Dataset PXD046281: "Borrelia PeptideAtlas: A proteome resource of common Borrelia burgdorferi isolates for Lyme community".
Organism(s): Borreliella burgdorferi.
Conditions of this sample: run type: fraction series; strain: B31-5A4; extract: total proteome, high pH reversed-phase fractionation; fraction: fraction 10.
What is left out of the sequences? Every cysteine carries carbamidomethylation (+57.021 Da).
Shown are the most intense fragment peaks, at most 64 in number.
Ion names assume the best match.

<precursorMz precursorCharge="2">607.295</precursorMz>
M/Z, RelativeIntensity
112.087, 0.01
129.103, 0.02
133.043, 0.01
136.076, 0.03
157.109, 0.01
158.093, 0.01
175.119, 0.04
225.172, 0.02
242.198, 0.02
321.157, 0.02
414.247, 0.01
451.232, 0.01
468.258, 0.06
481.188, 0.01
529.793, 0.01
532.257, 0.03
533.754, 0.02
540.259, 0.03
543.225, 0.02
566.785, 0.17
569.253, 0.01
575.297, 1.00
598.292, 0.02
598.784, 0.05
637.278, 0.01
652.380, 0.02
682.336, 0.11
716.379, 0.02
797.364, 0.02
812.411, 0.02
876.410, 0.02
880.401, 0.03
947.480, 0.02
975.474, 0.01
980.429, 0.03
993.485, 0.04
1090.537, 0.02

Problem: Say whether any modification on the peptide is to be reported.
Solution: Yes, the peptide carries oxidation on M3.

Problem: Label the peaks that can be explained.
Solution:
175.119,y(1) +R
569.253,y(4) +ACY
682.336,y(5) +I
797.364,y(6) +D
532.257,b(4)
716.379,b(6) +IA
876.410,b(7) +C
157.109,y(1)-H2O
158.093,y(1)-NH3
321.157,y(2)-NH3
481.188,y(3)-NH3
880.401,y(7)-CH4SO
993.485,y(8)-CH4SO
468.258,b(4)-CH4SO
652.380,b(6)-CH4SO
812.411,b(7)-CH4SO
975.474,b(8)-CH4SO
242.198,a(2)
575.297,parent-CH4SO++
598.292,parent-H2O++
598.784,parent-NH3++
112.087,immonium R-NH3
133.043,immonium C(cam)
136.076,immonium Y

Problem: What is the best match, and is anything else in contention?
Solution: RLM[Oxidation]DIACYR (99%)

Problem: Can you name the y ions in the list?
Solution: y1, y4, y5 and y6.

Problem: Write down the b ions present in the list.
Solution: b4, b6 and b7.